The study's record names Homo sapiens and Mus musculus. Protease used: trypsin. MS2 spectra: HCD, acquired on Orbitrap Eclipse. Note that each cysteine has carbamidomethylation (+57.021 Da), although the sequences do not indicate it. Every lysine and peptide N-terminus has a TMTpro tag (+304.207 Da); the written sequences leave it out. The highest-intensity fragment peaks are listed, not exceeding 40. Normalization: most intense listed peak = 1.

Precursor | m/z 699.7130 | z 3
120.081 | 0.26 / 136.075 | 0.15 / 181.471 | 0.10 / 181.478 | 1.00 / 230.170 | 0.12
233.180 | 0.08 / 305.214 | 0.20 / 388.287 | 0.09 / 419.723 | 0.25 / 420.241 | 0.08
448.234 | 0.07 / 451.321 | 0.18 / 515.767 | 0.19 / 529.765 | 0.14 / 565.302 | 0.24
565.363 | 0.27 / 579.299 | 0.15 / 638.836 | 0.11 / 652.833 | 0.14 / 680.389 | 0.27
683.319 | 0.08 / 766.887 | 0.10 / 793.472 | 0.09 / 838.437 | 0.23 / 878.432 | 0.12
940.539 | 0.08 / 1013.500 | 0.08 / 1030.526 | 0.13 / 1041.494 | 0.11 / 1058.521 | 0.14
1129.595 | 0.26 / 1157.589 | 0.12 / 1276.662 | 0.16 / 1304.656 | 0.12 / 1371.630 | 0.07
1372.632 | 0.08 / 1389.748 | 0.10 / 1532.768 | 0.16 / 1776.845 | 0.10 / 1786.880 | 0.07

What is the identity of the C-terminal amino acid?
Lysine, i.e. K.

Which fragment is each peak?
- 451.321: y1 +K
- 565.363: y2 +N
- 680.389: y3 +D
- 793.472: y4 +L
- 940.539: y5 +F
- 420.241: b1 +D
- 838.437: b4 +RFD
- 419.723: b4^2
- 448.234: b5^2 +G
- 1058.521: b6 +Y
- 529.765: b6^2
- 1157.589: b7 +V
- 579.299: b7^2
- 1304.656: b8 +F
- 652.833: b8^2
- 1532.768: b10 +LD
- 766.887: b10^2
- 878.432: b5-NH3
- 1041.494: b6-NH3
- 1030.526: a6
- 1129.595: a7
- 1276.662: a8
- 120.081: imm F
- 136.075: imm Y
- 305.214: whole tag

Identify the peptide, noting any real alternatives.
#1 DRFDGYVFLDNK (near certain)

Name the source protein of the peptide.
Regulator of nonsense transcripts 3B (UPF3B, Q9BZI7, Homo sapiens), residues 112 to 123; it is shared, with other genes numbering 1.

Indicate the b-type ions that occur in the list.
b1, b4, b5, b6, b7, b8 and b10.

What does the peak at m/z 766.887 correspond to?
m/z 766.887: b10^2, the first 10 residues (DRFDGYVFLD), charge 2+.